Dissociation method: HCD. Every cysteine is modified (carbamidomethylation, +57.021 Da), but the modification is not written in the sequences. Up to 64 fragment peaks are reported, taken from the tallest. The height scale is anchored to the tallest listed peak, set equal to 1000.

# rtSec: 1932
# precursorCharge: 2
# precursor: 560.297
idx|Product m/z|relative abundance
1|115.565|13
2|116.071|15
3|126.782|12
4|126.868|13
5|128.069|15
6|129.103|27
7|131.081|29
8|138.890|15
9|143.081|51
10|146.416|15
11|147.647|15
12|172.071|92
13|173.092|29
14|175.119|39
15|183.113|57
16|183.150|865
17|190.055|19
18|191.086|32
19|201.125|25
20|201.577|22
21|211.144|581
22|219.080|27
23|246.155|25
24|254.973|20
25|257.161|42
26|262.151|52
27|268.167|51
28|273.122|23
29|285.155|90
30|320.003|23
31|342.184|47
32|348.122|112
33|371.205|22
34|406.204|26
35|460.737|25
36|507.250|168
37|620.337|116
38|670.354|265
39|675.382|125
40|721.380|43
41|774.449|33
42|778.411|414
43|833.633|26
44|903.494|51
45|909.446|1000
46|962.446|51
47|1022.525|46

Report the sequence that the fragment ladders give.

With a charge of 2+, the precursor at m/z 560.297 amounts to 1118.579 Da as a neutral molecule.

y series | from C-terminus | start H2O + H+ (19.018):
y1 175.119: +156.101 = R
y2 262.151: +87.032 = S
y4 406.204: +144.053 = a mass that would fit G + S
y5 507.250: +101.046 = T
y6 620.337: +113.087 = L/I
y7 721.380: +101.043 = T
y8 778.411: +57.031 = G
y9 909.446: +131.035 = M
y10 1022.525: +113.079 = L/I
MH+ minus the last y ion: 97.06 = P

b series | from N-terminus | start H+ (1.007):
b2 211.144: +210.137 = a mass that would fit L/I + P
b3 342.184: +131.040 = M

That gives PLMGTLT<gap 144.053>SR; these steps do not settle the rest. L stands for leucine or isoleucine, which have the same mass.

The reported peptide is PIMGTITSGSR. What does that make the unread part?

- SG: calculated 144.053, observed 144.053
The whole peptide comes to 1118.575 Da, against 1118.579 measured.

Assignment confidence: 0.99
Explained peaks:
  175.119 y1
  183.150 a2
  211.144 b2
  262.151 y2
  342.184 b3
  406.204 y4
  507.250 y5
  620.337 y6
  721.380 y7
  778.411 y8
  909.446 y9
  1022.525 y10